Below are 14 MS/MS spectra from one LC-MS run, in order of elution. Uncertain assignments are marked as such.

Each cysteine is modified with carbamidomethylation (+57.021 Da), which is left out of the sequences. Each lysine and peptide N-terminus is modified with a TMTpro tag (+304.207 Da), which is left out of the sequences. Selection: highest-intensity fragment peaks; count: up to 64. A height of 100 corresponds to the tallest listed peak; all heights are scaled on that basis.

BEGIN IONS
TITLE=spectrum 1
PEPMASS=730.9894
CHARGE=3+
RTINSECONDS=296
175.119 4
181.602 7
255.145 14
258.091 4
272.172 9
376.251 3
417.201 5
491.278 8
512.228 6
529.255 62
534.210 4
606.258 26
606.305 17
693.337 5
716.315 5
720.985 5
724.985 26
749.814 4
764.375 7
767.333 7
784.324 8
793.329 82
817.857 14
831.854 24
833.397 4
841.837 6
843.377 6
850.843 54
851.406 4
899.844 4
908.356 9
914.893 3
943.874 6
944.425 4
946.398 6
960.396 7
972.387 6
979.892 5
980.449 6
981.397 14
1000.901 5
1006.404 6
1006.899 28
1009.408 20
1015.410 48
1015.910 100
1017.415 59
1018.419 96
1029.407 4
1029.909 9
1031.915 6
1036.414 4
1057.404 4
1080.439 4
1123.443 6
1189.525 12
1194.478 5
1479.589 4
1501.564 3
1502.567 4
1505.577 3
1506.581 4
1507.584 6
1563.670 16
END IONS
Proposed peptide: ADDSASEASSTGQEPCPR with a sodium ion in place of a proton (+21.982 Da) (unlocalised) - 0.90
Protein match: Kelch domain-containing protein 4 (Klhdc4, Q921I2)
Residues: 415-432
Interpreted peaks:
  175.119 y1
  255.145 y2-NH3
  272.172 y2
  376.251 b1
  491.278 b2
  512.228 y4-NH3
  529.255 y4
  606.305 b3
  693.337 b4
  724.985 p-H2O 3+
  749.814 y14 2+
  764.375 b5
  784.324 y15-H2O 2+
  793.329 y15 2+
  833.397 b6-H2O
  841.837 y16-H2O 2+
  843.377 y7
  850.843 y16 2+
  851.406 b6
  899.844 y17-NH3 2+
  908.356 y17 2+
  944.425 y8
  1189.525 y11

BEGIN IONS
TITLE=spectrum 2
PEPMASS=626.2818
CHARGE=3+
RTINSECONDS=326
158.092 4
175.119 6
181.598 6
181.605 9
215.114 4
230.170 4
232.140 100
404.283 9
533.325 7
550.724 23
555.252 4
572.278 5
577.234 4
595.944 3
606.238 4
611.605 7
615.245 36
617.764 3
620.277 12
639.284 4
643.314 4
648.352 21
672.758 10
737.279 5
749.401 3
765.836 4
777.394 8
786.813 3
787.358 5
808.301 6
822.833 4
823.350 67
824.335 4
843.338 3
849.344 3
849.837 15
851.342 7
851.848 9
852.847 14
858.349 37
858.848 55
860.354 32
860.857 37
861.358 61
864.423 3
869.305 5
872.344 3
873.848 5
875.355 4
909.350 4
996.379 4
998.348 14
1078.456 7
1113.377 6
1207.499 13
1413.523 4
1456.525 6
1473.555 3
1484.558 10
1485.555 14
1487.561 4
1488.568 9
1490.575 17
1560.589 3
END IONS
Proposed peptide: no peptide assigned

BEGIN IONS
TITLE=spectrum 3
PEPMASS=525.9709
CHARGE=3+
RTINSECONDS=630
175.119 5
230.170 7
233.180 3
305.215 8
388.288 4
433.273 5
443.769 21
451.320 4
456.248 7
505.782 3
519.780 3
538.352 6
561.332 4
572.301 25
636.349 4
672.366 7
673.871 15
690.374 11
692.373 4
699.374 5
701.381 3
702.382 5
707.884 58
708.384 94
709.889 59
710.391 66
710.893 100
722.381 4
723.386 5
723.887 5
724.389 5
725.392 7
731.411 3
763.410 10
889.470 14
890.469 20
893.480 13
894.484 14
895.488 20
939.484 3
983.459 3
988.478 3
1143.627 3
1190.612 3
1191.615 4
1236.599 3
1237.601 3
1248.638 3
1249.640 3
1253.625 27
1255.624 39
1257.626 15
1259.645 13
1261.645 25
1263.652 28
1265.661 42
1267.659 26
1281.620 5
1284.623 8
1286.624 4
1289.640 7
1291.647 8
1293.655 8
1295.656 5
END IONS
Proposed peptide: none found

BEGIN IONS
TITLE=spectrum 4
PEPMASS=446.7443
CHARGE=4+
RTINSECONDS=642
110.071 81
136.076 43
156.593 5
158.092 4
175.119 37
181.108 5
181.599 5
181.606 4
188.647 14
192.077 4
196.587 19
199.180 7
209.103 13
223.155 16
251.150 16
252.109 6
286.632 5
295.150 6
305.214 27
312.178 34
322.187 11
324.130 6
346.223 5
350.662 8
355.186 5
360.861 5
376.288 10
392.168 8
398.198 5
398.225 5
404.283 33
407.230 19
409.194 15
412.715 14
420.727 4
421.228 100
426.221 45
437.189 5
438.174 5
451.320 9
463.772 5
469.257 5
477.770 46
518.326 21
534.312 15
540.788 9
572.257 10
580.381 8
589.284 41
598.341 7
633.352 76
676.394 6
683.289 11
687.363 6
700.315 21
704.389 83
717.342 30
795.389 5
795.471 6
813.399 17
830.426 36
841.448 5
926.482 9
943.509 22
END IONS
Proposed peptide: VNDAHLLQYNHR - 0.99
Molecular formula: C72[13C]7H123N23[15N]2O22
Mass error: +1.7 ppm
Protein match: Galectin-3 (Lgals3, P16110)
Residues: 227-238
Interpreted peaks:
  110.071 Imm-H
  136.076 Imm-Y
  156.593 y2 2+
  158.092 y1-NH3
  175.119 y1
  181.108 internal AH-CO
  209.103 internal AH
  223.155 internal HL-CO
  251.150 internal HL
  252.109 internal NH
  286.632 y4-NH3 2+
  305.214 cleaved tag
  312.178 y2
  322.187 internal AHL
  324.130 internal DAH
  350.662 y5-NH3 2+
  360.861 y8 3+
  376.288 a1
  404.283 b1
  409.194 y3-NH3
  412.715 b5-NH3 2+
  421.228 b5 2+
  426.221 y3
  438.174 internal NDAH
  469.257 b6-NH3 2+
  477.770 b6 2+
  518.326 b2
  534.312 b7 2+
  540.788 y8 2+
  572.257 y4-NH3
  589.284 y4
  598.341 b8 2+
  633.352 b3
  676.394 a4
  687.363 b4-NH3
  700.315 y5-NH3
  704.389 b4
  717.342 y5
  813.399 y6-NH3
  830.426 y6
  841.448 b5
  926.482 y7-NH3
  943.509 y7

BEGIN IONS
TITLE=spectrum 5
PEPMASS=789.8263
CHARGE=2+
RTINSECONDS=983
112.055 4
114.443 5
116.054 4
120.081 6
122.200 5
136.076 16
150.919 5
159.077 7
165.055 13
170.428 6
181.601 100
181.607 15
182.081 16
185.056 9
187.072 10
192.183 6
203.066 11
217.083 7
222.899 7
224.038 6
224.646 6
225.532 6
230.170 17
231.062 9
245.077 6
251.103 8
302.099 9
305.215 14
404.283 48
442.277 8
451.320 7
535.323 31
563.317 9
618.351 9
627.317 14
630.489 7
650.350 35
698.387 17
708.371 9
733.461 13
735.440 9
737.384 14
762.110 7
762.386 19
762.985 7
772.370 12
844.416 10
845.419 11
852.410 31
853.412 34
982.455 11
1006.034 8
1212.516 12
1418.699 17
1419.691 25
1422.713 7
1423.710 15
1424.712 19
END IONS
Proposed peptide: VMDSDEDDADY - 0.99
Molecular formula: C58[13C]7H96N12[15N]2O29S
Mass error: +1.0 ppm
Protein match: Programmed cell death protein 5 (Pdcd5, P56812)
Residues: 116-126
Interpreted peaks:
  136.076 Imm-Y
  182.081 y1
  302.099 internal DDA
  305.215 cleaved tag
  404.283 b1
  535.323 b2
  650.350 b3
  737.384 b4
  852.410 b5

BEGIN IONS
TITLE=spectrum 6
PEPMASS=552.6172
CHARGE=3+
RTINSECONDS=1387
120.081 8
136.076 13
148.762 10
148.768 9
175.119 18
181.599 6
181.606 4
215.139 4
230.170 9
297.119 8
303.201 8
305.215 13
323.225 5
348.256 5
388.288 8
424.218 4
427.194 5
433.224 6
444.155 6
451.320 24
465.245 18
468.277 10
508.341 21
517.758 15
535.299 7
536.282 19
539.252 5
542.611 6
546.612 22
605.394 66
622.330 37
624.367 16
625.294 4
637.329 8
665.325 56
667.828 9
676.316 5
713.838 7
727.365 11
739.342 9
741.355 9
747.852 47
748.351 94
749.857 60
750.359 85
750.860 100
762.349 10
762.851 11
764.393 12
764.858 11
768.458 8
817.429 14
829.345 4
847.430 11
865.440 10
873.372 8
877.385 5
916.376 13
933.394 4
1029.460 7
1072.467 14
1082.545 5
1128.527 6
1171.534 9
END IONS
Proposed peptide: YVGVSSDSVGGFR with a sodium ion in place of a proton (+21.982 Da); the site is not settled - 0.75 / other - 0.25
Interpreted peaks:
  120.081 Imm-F
  136.076 Imm-Y
  175.119 y1
  305.215 cleaved tag
  468.277 b1
  535.299 y5
  546.612 p-H2O 3+
  622.330 y6
  624.367 b3
  829.345 y8-NH3
  916.376 y9-NH3
  1072.467 y11-NH3
  1171.534 y12-NH3

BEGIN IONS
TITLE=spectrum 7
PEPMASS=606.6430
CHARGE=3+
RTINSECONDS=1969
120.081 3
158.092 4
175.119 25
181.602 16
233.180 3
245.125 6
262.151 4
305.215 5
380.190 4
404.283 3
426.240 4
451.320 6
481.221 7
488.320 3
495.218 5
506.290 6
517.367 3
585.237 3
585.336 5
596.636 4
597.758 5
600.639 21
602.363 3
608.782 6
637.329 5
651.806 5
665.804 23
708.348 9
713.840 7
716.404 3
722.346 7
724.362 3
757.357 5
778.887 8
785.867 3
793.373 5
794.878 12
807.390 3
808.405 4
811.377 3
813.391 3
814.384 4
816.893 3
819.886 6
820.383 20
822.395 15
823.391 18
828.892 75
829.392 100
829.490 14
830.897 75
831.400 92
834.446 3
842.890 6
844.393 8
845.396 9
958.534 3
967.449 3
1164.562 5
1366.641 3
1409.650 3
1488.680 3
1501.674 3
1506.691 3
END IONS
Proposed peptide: SGGMSNELNNIISR and a sodium ion in place of a proton (+21.982 Da), position not fixed by the fragments - 0.90
Protein match: ATP-citrate synthase (Acly, Q91V92)
Residues: 653-666
Interpreted peaks:
  158.092 y1-NH3
  175.119 y1
  245.125 y2-NH3
  262.151 y2
  305.215 cleaved tag
  488.320 y4
  506.290 b3
  585.336 y5-NH3
  600.639 p-H2O 3+
  602.363 y5
  637.329 b4
  713.840 y13 2+
  716.404 y6
  724.362 b5
  829.490 y7
  1164.562 y10-NH3
  1409.650 y13-NH3

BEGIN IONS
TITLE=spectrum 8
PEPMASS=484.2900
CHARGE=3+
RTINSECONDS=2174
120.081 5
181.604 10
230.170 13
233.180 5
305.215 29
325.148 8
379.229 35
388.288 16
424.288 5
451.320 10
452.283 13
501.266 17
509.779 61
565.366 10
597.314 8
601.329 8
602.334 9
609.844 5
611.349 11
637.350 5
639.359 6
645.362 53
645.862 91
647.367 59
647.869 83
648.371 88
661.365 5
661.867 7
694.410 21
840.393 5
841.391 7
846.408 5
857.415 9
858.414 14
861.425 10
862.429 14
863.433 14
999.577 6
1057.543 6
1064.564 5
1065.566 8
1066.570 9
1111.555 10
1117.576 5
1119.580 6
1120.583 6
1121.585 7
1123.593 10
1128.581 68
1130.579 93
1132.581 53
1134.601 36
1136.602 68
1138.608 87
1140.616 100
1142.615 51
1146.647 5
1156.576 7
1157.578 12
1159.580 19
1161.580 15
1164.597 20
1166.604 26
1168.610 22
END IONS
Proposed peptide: no peptide assigned

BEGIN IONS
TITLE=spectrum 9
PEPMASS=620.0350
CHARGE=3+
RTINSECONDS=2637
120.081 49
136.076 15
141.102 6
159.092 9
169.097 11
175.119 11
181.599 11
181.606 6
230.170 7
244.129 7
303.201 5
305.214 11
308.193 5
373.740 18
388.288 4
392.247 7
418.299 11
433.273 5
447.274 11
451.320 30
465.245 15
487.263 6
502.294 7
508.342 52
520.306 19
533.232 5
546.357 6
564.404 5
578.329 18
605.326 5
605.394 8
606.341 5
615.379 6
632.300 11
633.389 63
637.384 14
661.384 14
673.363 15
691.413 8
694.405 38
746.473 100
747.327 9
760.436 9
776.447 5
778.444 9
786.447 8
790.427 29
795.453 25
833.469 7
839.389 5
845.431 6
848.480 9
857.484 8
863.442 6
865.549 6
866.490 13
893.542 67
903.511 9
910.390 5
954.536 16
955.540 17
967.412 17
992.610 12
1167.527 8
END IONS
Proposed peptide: QSIIFVATGEGK - 0.99
Molecular formula: C72[13C]14H142N16[15N]4O24
Mass error: -1.4 ppm
Protein match: 6-phosphogluconolactonase (Pgls, Q9CQ60)
Residues: 197-208
Interpreted peaks:
  120.081 Imm-F
  305.214 cleaved tag
  433.273 b1
  451.320 y1
  502.294 b2-H2O
  508.342 y2
  520.306 b2
  605.394 a3
  615.379 b3-H2O
  633.389 b3
  637.384 y3
  661.384 y10-NH3 2+
  694.405 y4
  746.473 b4
  795.453 y5
  848.480 y6-H2O
  865.549 a5
  866.490 y6
  893.542 b5
  992.610 b6

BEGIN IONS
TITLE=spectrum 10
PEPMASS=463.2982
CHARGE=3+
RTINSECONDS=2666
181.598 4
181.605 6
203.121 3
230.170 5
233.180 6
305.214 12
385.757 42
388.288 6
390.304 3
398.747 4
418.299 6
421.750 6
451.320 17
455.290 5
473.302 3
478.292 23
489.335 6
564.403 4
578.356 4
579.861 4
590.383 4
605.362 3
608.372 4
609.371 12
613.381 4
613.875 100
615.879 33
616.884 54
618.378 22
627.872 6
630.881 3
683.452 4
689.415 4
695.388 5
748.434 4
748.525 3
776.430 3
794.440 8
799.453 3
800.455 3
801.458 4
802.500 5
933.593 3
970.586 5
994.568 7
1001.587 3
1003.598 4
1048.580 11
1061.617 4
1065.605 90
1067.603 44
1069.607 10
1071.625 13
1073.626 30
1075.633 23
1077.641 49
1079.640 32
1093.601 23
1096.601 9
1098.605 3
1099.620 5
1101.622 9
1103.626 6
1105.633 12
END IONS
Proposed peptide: IAAELLK, carrying a sodium ion in place of a proton (+21.982 Da) at an undetermined site - 0.25 / other - 0.75
Interpreted peaks:
  305.214 cleaved tag
  390.304 a1
  418.299 b1
  451.320 y1
  489.335 b2
  564.403 y2
  970.586 y6

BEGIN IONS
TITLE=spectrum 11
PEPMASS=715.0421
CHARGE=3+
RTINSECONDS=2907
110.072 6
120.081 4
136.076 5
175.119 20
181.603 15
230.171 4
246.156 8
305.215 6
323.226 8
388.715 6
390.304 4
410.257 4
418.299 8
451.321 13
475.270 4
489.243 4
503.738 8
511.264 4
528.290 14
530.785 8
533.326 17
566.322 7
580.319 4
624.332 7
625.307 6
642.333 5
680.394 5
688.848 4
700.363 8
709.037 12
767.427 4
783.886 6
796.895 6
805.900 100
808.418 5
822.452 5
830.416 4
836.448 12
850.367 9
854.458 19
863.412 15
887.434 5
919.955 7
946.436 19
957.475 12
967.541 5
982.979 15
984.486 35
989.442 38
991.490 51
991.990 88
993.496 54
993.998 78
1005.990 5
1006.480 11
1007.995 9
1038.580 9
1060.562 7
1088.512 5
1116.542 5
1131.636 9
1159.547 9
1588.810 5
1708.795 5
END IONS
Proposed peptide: no confident match

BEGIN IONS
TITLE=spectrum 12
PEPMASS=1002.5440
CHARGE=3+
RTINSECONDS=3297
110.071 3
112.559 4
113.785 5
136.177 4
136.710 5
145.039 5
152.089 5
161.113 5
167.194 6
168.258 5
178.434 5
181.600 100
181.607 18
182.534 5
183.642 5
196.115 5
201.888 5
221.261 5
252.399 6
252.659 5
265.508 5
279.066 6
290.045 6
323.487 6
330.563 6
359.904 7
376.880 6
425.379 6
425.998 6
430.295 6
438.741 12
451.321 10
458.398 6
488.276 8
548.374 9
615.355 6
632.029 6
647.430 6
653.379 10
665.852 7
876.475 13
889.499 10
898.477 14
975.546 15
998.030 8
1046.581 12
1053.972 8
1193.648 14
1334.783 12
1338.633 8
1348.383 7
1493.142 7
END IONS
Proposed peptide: AGSINEVAFHPDEPIILSASSDK - 0.90
Molecular formula: C121[13C]14H215N29[15N]4O43
Mass error: +3.3 ppm
Protein match: U5 small nuclear ribonucleoprotein 40 kDa protein (Snrnp40, Q6PE01)
Residues: 328-350
Interpreted peaks:
  110.071 Imm-H
  451.321 y1
  653.379 y3
  665.852 b10 2+
  876.475 b6
  898.477 y6
  975.546 b7
  998.030 b16 2+
  1046.581 b8
  1193.648 b9
  1334.783 y10

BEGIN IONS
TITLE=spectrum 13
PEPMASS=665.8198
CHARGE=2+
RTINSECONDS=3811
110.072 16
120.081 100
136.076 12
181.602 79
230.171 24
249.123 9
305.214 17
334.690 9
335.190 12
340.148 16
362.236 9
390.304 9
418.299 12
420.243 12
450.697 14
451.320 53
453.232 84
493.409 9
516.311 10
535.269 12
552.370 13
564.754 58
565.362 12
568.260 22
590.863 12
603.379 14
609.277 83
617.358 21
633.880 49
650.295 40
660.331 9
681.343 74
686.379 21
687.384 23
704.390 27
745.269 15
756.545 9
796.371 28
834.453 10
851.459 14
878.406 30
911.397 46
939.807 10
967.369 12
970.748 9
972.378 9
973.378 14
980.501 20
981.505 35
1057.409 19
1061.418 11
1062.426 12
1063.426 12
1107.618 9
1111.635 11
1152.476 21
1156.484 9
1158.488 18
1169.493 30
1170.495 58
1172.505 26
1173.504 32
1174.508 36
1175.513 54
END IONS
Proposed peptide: DDDIDIDAI with a sodium ion in place of a proton (+21.982 Da) (unlocalised) - 0.90
Protein match: Eukaryotic translation initiation factor 5 (Eif5, P59325)
Residues: 421-429
Interpreted peaks:
  305.214 cleaved tag
  340.148 y3
  420.243 b1
  453.232 y4
  535.269 b2
  568.260 y5
  650.295 b3
  681.343 y6
  796.371 y7
  878.406 b5
  911.397 y8

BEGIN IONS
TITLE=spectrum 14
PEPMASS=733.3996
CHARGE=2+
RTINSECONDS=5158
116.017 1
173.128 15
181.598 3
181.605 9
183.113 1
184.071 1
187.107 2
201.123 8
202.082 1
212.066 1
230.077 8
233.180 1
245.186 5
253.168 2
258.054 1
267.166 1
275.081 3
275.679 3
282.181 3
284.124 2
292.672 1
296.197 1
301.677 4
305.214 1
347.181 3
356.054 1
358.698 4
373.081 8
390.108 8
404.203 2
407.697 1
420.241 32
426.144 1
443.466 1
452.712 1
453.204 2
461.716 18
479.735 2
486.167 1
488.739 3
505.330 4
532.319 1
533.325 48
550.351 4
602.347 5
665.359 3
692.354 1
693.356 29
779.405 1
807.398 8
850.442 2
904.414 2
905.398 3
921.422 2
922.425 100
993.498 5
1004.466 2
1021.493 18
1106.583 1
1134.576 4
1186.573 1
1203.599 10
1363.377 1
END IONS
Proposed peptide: DICNDVLSLL - 0.99
Molecular formula: C57[13C]7H109N13[15N]2O21S
Mass error: +1.9 ppm
Protein match: 14-3-3 protein zeta/delta (Ywhaz, P63101)
Residues: 92-101
Interpreted peaks:
  173.128 internal LS-CO
  183.113 internal LS-H2O
  201.123 internal LS
  202.082 internal ND-CO
  230.077 internal ND
  245.186 y2
  275.081 internal CN
  305.214 cleaved tag
  390.108 internal CND
  420.241 b1
  505.330 a2
  533.325 b2
  665.359 a3
  693.356 b3
  779.405 a4
  807.398 b4
  904.414 b5-H2O
  905.398 b5-NH3
  922.425 b5
  993.498 a6
  1004.466 b6-NH3
  1021.493 b6
  1106.583 a7
  1134.576 b7
  1203.599 b8-H2O

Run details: Organism of origin: Mus musculus. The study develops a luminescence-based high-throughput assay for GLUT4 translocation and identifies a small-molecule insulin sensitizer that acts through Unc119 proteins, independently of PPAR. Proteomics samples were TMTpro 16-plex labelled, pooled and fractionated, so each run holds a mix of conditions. Recorded for this sample: multiplex: pooled TMTpro-16plex channels of mixed experimental conditions. Peptides were produced with trypsin as the protease. The measurements used Orbitrap Eclipse as the mass spectrometer and HCD for fragmentation.